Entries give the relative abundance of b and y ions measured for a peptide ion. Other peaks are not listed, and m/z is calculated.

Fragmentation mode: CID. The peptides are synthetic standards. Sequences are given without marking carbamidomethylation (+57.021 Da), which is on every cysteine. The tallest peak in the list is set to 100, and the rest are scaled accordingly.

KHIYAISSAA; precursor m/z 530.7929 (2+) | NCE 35
(161.09,6) [y2]
(248.12,5) [y3]
(266.16,7) [b2]
(335.16,30) [y4]
(363.72,2) [b6²⁺]
(379.25,30) [b3]
(407.23,5) [b7²⁺]
(448.24,13) [y5]
(450.75,20) [b8²⁺]
(466.75,4) [y9²⁺]
(486.27,92) [b9²⁺]
(519.28,12) [y6]
(542.31,15) [b4]
(613.35,23) [b5]
(682.34,26) [y7]
(726.43,100) [b6]
(795.42,7) [y8]
(813.46,20) [b7]
(900.49,16) [b8]
(932.48,2) [y9]
(971.53,4) [b9]

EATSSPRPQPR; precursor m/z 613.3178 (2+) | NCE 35
(175.12,2) [y1]
(272.17,7) [y2]
(375.72,14) [y6²⁺]
(389.17,16) [b4]
(419.24,9) [y7²⁺]
(462.75,7) [y8²⁺]
(497.28,56) [y4]
(513.28,9) [y9²⁺]
(548.80,100) [y10²⁺]
(729.35,26) [b7]
(750.44,5) [y6]
(954.46,19) [b9]
(1051.52,7) [b10]

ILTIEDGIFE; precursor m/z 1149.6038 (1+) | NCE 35
(441.31,5) [b4]
(465.23,10) [y4]
(570.35,11) [b5]
(580.26,14) [y5]
(685.38,33) [b6]
(709.30,14) [y6]
(742.40,29) [b7]
(822.39,17) [y7]
(855.48,100) [b8]
(923.44,5) [y8]
(1002.55,42) [b9]
(1036.52,7) [y9]